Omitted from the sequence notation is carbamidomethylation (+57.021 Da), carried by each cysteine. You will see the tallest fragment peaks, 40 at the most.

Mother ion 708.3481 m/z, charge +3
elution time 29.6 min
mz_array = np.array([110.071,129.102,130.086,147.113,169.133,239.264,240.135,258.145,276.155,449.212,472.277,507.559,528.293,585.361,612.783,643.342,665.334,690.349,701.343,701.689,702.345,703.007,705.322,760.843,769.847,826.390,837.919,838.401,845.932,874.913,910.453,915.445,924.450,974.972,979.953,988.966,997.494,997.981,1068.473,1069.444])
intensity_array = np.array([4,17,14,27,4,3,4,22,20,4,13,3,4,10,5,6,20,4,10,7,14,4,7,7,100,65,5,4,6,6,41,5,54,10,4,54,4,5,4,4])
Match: EYRPYETERQADLPVEK (near certain, 99%)
PTMs: none
Formula: C93H143N25O32
Theoretical neutral mass: 2122.0331 Da
Intensity explained: 80%
Species: Mus musculus
Precursor neutral mass: 2122.022 Da
Peak assignments:
147.113: y1
276.155: y2
472.277: y4
585.361: y5
528.293: y9^2
643.342: y11^2
837.919: y14^2
997.494: y16^2
665.334: y16^3
449.212: b3
1068.473: b8
612.783: b9^2
769.847: b12^2
826.390: b13^2
874.913: b14^2
924.450: b15^2
988.966: b16^2
129.102: y1-H2O
130.086: y1-NH3
258.145: y2-H2O
760.843: b12-H2O^2
915.445: b15-H2O^2
979.953: b16-H2O^2
702.345: prec-H2O^3

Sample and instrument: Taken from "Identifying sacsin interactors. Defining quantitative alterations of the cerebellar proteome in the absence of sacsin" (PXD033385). Organisms in this study: Homo sapiens and Mus musculus. Sample conditions: strain: C57BL/6; material: cerebellum; genotype: wild type; extract: whole tissue lysate (8 M urea); method: Orbitrap Exploris 480. The peptides come from proteins digested with trypsin. Precursor fragmentation: HCD.